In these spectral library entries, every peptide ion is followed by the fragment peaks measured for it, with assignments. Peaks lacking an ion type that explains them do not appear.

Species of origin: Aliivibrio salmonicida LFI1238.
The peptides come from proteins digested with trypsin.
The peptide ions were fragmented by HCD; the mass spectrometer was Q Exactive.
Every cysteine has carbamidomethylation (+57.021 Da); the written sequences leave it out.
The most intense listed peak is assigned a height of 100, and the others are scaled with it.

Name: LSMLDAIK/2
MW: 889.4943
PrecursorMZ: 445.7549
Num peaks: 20
84.081 3 imm(K-NH3)
86.097 100 imm(L/I)
104.053 12 imm(M)
129.102 5 y1-H2O
130.086 3 y1-NH3
147.113 6 y1
173.128 15 a2
183.113 1 b2-H2O
191.085 2 int SM-CO
201.123 9 b2
219.080 2 int SM
260.197 3 y2
300.155 4 int LDA
314.154 1 b3-H2O
331.234 3 y3
360.158 3 int MLD
431.196 2 int MLDA
559.345 4 y5
690.384 4 y6
777.417 4 y7
Posterior probability: 99%

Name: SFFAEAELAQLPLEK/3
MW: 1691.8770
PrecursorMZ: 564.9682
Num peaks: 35
120.081 69 imm(F)
129.102 15 y1-H2O
130.086 9 y1-NH3
147.113 13 y1
157.134 6 int LA-CO
173.092 8 int AE-CO
183.076 8 int AE-H2O
183.149 16 int LP-CO
185.128 6 int LA
191.118 12 int FA-CO
200.103 15 int AQ
201.087 23 int AE
207.113 100 a2
211.144 17 int LP
215.139 6 int EL-CO
219.113 18 int FA
235.108 25 b2
243.134 7 int EL
258.145 18 y2-H2O
272.124 10 int AEA
276.155 17 y2
313.186 7 int LAQ
314.171 6 int AEL
340.187 22 int PLE
348.155 12 int FAE
382.175 11 b3
389.239 9 y3
486.292 92 y4
599.376 26 y5
635.282 7 b6-H2O
710.408 16 y6-NH3
727.434 15 y6
782.335 7 b7
798.471 24 y7
911.556 7 y8
Posterior probability: 99%